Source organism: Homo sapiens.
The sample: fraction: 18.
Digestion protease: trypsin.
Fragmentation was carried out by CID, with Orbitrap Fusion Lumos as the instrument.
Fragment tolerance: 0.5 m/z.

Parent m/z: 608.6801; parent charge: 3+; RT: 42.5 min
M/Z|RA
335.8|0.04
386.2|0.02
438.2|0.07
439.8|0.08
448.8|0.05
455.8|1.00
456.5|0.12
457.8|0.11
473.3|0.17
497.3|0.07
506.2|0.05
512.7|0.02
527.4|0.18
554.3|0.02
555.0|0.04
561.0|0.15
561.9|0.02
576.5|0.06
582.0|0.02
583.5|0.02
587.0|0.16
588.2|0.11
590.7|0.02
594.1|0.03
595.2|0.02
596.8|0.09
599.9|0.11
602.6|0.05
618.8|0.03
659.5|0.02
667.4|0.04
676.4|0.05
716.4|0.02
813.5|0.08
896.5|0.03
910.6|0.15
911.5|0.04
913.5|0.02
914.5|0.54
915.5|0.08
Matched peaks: y2 +PK[TMT6plex] 473.3, y5 +GAD 716.4, y7 +PP 910.6, y7^2+ 455.8, y11^3+ 527.4, y12^3+ +T 561.0, b6 914.5, b6^2+ 457.8, b9^2+ +PPG 583.5, b10^2+ +A 618.8, b4-H2O 438.2, b6-H2O 896.5, b6-H2O^2+ 448.8, b11-H2O^2+ 667.4, y6 or b5 813.5, y7 isotope 911.5, b6 isotope 915.5
Putative IDs:
#1 [Acetyl]-TTPNK[TMT6plex]TPPGADPK[TMT6plex] 0.99
Modifications: acetylation on the N-terminus, a TMT 6/10/11-plex tag on K5 and a TMT 6/10/11-plex tag on K13; Molecular formula: C75[13C]8H136N18[15N]2O25; Calculated mass: 1823.0195 Da; Share of listed intensity explained: 69%; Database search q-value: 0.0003